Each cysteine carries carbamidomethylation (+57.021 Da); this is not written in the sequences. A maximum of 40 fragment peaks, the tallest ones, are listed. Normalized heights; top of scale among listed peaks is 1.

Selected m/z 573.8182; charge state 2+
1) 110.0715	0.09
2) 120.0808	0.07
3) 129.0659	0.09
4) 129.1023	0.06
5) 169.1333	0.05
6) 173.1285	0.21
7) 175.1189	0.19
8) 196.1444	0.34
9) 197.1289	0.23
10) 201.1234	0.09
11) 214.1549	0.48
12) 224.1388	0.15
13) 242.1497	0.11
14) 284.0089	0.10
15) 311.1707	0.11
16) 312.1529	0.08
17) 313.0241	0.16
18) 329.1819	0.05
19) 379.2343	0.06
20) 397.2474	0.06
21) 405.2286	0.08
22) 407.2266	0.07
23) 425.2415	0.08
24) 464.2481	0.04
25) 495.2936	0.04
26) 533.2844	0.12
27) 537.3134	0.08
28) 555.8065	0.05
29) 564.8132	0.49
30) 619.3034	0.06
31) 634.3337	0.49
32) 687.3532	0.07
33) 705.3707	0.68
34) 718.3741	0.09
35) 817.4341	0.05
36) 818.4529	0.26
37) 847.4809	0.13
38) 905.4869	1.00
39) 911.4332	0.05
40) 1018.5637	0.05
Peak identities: 175.12 y1 +R | 405.23 y3 +MV | 533.28 y4 +Q | 634.33 y5 +T | 705.37 y6 +A | 818.45 y7 +L | 905.49 y8 +S | 1018.56 y9 +I | 242.15 b2 +QI | 329.18 b3 +S | 687.35 y6-18 | 224.14 b2-18 | 311.17 b3-18 | 312.15 b3-17 | 425.24 b4-17 | 495.29 b5-18 | 214.15 a2 | 564.81 precursor-18^2 | 173.13 internal IS-28 | 201.12 internal IS
Match: QISLATQMVR 0.99
PTMs: none | From protein: T-complex protein 1 subunit epsilon (CCT5, P48643) | Location: 516-525 | Species: Homo sapiens | Precursor neutral mass: 1145.622 Da | Order not shown by the fragments: M8-V9

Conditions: The sample originates from Homo sapiens. The technique used to fragment the peptides was HCD.